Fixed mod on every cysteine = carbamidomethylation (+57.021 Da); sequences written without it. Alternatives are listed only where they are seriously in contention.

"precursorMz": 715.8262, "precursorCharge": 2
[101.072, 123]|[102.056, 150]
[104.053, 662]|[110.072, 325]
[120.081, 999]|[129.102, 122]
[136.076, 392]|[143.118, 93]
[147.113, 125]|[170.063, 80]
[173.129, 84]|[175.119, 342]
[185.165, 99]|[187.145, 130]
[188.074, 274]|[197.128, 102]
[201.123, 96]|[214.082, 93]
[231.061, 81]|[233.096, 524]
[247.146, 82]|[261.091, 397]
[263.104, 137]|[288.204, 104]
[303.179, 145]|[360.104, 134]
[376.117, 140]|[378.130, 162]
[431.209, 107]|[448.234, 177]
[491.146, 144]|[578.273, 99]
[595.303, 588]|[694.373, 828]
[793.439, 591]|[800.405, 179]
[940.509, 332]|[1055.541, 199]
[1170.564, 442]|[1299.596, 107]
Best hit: MEDDFVVFCIR (firm)
Monoisotopic mass: 1429.6370 Da | Intensity explained: 75% | Bonds covered: 10 of 10 | Stretches of unproven order: none
Peaks accounted for:
| m/z | ion |
|---|---|
| 175.119 | y_1 |
| 288.204 | y_2 |
| 448.234 | y_3 |
| 595.303 | y_4 |
| 694.373 | y_5 |
| 793.439 | y_6 |
| 940.509 | y_7 |
| 1055.541 | y_8 |
| 1170.564 | y_9 |
| 1299.596 | y_10 |
| 261.091 | b_2 |
| 376.117 | b_3 |
| 491.146 | b_4 |
| 431.209 | y_3-NH3 |
| 578.273 | y_4-NH3 |
| 233.096 | a_2 |
| 231.061 | int DD |
| 247.146 | int FV |
| 263.104 | int DF |
| 360.104 | int EDD |
| 378.130 | int DDF |
| 102.056 | imm(E) |
| 104.053 | imm(M) |
| 120.081 | imm(F) |

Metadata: Protein cleavage by trypsin. The fragments were produced by HCD.